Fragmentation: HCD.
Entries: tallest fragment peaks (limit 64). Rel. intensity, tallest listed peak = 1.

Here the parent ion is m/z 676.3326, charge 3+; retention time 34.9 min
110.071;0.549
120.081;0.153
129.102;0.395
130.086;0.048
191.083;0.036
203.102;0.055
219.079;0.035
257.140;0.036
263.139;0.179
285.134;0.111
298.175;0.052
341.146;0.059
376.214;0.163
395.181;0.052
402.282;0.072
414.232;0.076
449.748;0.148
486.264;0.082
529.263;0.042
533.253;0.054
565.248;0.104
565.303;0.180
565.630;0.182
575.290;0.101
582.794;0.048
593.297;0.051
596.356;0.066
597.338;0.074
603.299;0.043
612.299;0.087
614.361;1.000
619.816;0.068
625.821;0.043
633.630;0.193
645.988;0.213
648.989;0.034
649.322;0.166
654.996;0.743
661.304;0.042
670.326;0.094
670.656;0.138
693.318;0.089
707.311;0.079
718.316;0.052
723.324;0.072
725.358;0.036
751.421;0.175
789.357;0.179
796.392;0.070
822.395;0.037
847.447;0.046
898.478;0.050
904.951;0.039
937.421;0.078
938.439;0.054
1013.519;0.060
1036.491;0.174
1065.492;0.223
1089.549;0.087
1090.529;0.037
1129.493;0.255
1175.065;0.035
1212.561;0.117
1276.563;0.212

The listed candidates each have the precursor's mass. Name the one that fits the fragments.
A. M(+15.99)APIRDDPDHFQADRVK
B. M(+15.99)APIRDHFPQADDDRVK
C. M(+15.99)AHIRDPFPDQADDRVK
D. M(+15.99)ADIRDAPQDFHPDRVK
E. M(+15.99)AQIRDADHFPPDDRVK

M(+15.99)ADIRDAPQDFHPDRVK, option D.

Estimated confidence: high
Matched peaks: 402.282: y3 | 614.361: y5 | 751.421: y6 | 376.214: y6^2 | 449.748: y7^2 | 1013.519: y8 | 619.816: y10^2 | 847.447: y14^2 | 904.951: y15^2 | 219.079: b2 | 718.316: b6 | 789.357: b7 | 395.181: b7^2 | 1129.493: b10 | 565.248: b10^2 | 1276.563: b11 | 707.311: b12^2 | 129.102: y1-18 | 130.086: y1-17 | 596.356: y5-18 | 597.338: y5-17 | 725.358: b7-64 | 1065.492: b10-64 | 1212.561: b11-64 | 191.083: a2 | 654.996: parent-64^3 | 670.326: parent-18^3 | 670.656: parent-17^3 | 257.140: int. FH-28 | 285.134: int. FH | 341.146: int. PQD | 110.071: imm(H) | 120.081: imm(F)